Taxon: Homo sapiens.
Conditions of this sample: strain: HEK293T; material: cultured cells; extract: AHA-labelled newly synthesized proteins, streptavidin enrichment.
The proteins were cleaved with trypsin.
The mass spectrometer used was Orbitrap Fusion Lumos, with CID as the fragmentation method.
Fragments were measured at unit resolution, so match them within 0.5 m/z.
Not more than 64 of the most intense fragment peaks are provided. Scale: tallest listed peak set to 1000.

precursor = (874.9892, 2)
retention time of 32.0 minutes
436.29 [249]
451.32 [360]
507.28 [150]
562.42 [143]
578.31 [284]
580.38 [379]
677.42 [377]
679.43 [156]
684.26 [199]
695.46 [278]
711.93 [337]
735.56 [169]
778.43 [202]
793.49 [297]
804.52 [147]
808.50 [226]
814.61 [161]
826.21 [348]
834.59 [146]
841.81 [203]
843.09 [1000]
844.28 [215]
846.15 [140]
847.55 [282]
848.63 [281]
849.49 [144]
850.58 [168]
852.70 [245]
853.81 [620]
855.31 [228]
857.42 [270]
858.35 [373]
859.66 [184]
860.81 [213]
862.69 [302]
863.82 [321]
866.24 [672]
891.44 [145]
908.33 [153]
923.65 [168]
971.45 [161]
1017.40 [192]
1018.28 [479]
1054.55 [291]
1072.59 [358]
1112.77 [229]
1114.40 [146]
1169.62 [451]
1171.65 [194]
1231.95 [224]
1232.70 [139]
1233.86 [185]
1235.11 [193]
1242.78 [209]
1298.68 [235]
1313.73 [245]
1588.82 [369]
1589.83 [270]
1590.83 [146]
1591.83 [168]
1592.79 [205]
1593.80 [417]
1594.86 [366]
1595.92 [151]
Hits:
1. (tmtpro)-MAAVTYIDEK(tmtpro) - 0.99
Mods: a TMTpro tag on the N-terminus and a TMTpro tag on K10
Elemental formula: C66[13C]14H131N13[15N]4O23S
Theoretical neutral mass: 1747.9676 Da
Mass error: -2.1 ppm
Intensity explained: 32%
Bond coverage: 9 of 9
Organism: Homo sapiens
Observed mass: 1747.964 Da
Order taken from the database: none
Peaks accounted for:
451.32	y1
580.38	y2
695.46	y3
808.50	y4
971.45	y5
1072.59	y6
1171.65	y7
1242.78	y8
1313.73	y9
436.29	b1
507.28	b2
578.31	b3
677.42	b4
778.43	b5
1054.55	b7
1169.62	b8
1298.68	b9
562.42	y2-H2O
866.24	prec-H2O++